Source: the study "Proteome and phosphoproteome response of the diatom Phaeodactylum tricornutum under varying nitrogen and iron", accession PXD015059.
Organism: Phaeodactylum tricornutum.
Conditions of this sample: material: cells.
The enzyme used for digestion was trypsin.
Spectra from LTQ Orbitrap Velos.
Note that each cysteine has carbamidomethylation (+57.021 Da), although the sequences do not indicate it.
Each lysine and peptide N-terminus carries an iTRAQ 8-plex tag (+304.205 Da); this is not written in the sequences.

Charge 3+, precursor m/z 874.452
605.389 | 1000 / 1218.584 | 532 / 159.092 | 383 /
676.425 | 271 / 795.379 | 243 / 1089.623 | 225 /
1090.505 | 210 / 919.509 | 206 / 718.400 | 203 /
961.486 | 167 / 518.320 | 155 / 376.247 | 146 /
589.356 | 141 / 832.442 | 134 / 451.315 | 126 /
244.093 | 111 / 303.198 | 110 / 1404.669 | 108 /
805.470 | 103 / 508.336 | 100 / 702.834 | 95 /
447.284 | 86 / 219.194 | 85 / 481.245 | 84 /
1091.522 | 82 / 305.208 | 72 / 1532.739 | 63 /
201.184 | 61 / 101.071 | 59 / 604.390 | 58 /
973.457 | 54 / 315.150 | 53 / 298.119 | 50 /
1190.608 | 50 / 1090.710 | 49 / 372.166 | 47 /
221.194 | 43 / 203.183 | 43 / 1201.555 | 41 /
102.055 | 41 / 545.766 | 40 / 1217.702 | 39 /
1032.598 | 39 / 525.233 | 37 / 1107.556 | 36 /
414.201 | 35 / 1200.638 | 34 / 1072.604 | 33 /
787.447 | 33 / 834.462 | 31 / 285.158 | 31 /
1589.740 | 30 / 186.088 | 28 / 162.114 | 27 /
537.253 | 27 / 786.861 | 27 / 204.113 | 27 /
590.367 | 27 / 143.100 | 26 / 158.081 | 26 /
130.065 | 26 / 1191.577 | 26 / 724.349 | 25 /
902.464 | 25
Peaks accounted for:
y1 +K: 451.315
y2 +G: 508.336
y3 +P: 605.389
y3++: 303.198
y4 +A: 676.425
y5 +E: 805.470
y6 +N: 919.509
y7 +L: 1032.598
y8 +G: 1089.623
b1 +A: 376.247
b2 +A: 447.284
b3 +A: 518.320
b4 +A: 589.356
b5 +E: 718.400
b6 +N: 832.442
b7 +E: 961.486
b9 +EQ: 1218.584
b10 +W: 1404.669
b12 +QG: 1589.740
y9-NH3: 1200.638
b9-NH3: 1201.555
int. QG: 186.088
int. EN: 244.093
int. WQG: 372.166
imm Q: 101.071
imm E: 102.055
imm W: 159.092
Suggested sequence: AAAAENEEQWQGLNEAPGK, 0.99
Mods: only the fixed ones | Chemical formula: C99[13C]14H177N31[15N]2O38 | Calculated mass: 2620.3343 Da | Backbone bonds with an ion: 17 of 18 | Taxon: Phaeodactylum tricornutum | Measured neutral mass: 2620.334 Da | Residues the ladder does not order: E8-Q9